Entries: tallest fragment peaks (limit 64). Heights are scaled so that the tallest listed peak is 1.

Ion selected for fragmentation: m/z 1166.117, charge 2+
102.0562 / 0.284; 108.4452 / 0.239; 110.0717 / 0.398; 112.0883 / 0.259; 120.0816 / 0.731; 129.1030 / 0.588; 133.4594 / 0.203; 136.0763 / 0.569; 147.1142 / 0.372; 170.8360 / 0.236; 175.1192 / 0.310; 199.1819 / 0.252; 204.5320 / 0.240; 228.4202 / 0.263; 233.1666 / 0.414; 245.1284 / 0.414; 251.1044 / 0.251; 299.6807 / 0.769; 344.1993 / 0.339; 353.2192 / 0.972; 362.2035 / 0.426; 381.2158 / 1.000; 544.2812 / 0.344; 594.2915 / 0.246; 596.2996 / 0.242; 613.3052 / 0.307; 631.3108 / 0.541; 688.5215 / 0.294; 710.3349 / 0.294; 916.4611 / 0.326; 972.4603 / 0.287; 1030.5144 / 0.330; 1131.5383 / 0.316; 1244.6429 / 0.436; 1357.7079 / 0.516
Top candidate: [Gln->pyro-Glu]-QLGVYSPFVLLNTLM[Oxidation]FFNTK
How sure: 90%
PTMs: cyclisation to pyroglutamate on the N-terminus and oxidation on M15
Monoisotopic mass: 2330.2021 Da
Intensity explained: 60%
Bond coverage: 9 of 19
Organism: Homo sapiens
Precursor neutral mass: 2330.219 Da
Order taken from the database: Q1-V4, P7-V9, N12-T13, L14-F17, N18-T19
Peak assignments:
102.0562 / 0.284 = unknown; 108.4452 / 0.239 = unknown; 110.0717 / 0.398 = unknown; 112.0883 / 0.259 = unknown; 120.0816 / 0.731 = Imm-F; 129.1030 / 0.588 = y(1)-H2O; 133.4594 / 0.203 = unknown; 136.0763 / 0.569 = Imm-Y; 147.1142 / 0.372 = y(1); 170.8360 / 0.236 = unknown; 175.1192 / 0.310 = unknown; 199.1819 / 0.252 = unknown; 204.5320 / 0.240 = unknown; 228.4202 / 0.263 = unknown; 233.1666 / 0.414 = unknown; 245.1284 / 0.414 = internal PF; 251.1044 / 0.251 = internal YS; 299.6807 / 0.769 = unknown; 344.1993 / 0.339 = y(3)-H2O; 353.2192 / 0.972 = a(4); 362.2035 / 0.426 = y(3); 381.2158 / 1.000 = b(4); 544.2812 / 0.344 = b(5); 594.2915 / 0.246 = unknown; 596.2996 / 0.242 = unknown; 613.3052 / 0.307 = b(6)-H2O; 631.3108 / 0.541 = b(6); 688.5215 / 0.294 = unknown; 710.3349 / 0.294 = unknown; 916.4611 / 0.326 = y(7); 972.4603 / 0.287 = unknown; 1030.5144 / 0.330 = unknown; 1131.5383 / 0.316 = y(9); 1244.6429 / 0.436 = y(10); 1357.7079 / 0.516 = y(11)

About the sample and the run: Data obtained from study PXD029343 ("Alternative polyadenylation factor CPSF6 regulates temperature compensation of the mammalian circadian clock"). Species sampled: Homo sapiens. Sample conditions: strain: U-2 OS; material: cells. The protease used was trypsin. Mass spectrometer: Q Exactive HF. Fragmentation method: HCD.